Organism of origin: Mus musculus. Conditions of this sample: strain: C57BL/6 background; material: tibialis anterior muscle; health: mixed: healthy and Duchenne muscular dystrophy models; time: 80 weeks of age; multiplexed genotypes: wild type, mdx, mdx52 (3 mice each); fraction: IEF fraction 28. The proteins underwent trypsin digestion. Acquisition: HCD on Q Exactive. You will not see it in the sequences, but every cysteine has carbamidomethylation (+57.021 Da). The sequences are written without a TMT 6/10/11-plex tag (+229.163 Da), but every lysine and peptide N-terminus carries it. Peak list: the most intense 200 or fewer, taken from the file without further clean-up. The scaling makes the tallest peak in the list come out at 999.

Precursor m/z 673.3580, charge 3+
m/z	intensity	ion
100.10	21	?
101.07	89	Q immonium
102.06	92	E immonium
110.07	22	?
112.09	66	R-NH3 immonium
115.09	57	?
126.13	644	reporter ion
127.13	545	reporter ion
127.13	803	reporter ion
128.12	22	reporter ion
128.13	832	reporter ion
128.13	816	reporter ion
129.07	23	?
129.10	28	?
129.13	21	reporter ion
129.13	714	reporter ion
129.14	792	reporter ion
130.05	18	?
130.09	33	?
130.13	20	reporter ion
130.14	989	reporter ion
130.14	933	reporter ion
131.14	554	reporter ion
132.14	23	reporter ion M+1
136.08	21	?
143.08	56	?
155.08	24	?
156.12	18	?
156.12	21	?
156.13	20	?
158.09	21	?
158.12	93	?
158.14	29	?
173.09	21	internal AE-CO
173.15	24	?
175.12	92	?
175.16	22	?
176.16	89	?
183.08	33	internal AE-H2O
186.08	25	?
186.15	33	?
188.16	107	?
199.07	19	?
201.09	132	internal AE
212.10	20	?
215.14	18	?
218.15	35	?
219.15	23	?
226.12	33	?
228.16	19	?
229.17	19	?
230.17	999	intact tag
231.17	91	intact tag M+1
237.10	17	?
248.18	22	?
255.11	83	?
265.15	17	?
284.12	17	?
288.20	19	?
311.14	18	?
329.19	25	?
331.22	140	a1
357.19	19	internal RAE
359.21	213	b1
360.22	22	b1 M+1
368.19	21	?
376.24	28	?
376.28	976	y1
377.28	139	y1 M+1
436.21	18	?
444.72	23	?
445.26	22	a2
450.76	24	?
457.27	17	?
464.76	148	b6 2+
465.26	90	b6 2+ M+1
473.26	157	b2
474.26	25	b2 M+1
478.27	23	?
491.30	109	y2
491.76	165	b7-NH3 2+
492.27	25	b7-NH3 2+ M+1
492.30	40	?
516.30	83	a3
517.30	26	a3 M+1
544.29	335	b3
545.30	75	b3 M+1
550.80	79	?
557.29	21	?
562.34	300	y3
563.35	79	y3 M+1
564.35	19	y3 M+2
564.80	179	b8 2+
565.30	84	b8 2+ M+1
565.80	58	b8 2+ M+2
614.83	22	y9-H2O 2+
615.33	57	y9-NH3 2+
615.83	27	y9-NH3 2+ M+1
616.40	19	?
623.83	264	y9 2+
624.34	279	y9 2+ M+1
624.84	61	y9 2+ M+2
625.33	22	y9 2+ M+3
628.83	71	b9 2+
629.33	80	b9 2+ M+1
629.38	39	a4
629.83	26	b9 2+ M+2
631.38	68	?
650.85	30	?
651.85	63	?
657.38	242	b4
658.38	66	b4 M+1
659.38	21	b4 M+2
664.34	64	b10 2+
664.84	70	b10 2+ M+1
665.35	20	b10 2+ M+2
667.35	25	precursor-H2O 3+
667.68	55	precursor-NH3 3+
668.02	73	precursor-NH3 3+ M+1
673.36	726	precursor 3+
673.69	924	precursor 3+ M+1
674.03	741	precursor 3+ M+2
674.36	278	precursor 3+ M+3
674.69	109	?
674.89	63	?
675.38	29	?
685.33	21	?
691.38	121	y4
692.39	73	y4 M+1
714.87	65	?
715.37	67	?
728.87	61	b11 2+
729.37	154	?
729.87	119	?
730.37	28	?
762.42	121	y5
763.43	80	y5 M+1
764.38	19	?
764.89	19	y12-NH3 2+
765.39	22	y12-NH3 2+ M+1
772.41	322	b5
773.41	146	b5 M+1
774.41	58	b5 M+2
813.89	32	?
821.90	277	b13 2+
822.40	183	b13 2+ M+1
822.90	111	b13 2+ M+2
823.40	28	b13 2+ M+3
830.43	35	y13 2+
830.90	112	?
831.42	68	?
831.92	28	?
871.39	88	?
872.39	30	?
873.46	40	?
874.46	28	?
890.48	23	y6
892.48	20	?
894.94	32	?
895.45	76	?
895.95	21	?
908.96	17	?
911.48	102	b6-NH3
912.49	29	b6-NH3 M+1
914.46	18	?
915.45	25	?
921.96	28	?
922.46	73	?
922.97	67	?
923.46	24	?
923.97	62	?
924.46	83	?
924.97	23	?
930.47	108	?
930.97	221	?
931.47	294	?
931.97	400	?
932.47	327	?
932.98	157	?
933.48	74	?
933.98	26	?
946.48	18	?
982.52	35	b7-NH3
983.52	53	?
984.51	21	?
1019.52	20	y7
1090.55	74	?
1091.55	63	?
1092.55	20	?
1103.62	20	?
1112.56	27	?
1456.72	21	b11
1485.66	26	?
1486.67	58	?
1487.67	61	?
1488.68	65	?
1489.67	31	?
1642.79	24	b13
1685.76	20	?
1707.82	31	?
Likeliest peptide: ENAIDRAEQAEADK - 0.50; else ENALDRAEQAEADK - 0.50
These differ only by I and L, which have the same mass.
Neutral mass: 2017.052 Da